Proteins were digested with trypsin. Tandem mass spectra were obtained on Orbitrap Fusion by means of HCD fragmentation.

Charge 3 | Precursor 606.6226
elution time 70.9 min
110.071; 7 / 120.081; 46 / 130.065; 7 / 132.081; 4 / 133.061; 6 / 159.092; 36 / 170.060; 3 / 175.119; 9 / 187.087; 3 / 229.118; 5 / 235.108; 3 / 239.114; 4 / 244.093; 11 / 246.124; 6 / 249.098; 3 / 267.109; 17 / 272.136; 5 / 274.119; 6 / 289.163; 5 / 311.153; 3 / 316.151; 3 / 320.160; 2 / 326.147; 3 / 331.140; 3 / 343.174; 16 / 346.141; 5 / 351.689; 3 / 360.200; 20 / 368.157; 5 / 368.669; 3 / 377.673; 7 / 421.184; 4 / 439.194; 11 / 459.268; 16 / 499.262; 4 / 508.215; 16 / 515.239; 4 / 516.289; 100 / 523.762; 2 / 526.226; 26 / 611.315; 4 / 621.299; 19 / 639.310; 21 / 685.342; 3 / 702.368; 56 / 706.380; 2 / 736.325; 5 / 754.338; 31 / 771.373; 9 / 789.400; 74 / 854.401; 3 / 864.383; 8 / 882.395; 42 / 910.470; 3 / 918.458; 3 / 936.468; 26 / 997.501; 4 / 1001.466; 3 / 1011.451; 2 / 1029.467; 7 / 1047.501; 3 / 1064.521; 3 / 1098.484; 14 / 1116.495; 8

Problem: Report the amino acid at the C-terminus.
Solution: Arginine, R.

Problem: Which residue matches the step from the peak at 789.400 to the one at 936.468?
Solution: The residue mass of phenylalanine (F) is 147.068, which matches the gap of 147.068.

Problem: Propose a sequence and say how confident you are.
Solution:
1. HETASIDQFSWGVANR 0.99

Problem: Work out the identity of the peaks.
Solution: 175.119 y1, 289.163 y2, 360.200 y3, 459.268 y4, 516.289 y5, 702.368 y6, 351.689 y6^2, 789.400 y7, 936.468 y8, 1064.521 y9, 267.109 b2, 368.157 b3, 439.194 b4, 526.226 b5, 639.310 b6, 320.160 b6^2, 754.338 b7, 377.673 b7^2, 882.395 b8, 1029.467 b9, 515.239 b9^2, 1116.495 b10, 272.136 y2-NH3, 343.174 y3-NH3, 499.262 y5-NH3, 685.342 y6-NH3, 918.458 y8-H2O, 1047.501 y9-NH3, 523.762 y9-H2O^2, 249.098 b2-H2O, 421.184 b4-H2O, 508.215 b5-H2O, 621.299 b6-H2O, 311.153 b6-H2O^2, 736.325 b7-H2O, 368.669 b7-H2O^2, 864.383 b8-H2O, 1011.451 b9-H2O, 1098.484 b10-H2O, 239.114 a2, 611.315 a6, 854.401 a8, 1001.466 a9, 229.118 internal-ID, 235.108 internal-FS, 244.093 internal-DQ, 246.124 internal-SW-CO, 274.119 internal-SW, 316.151 internal-SID, 331.140 internal-SWG, 110.071 imm H, 120.081 imm F, 159.092 imm W

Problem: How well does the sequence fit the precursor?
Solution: The calculated m/z equals 606.6237; accordingly, the error equals -1.8 ppm.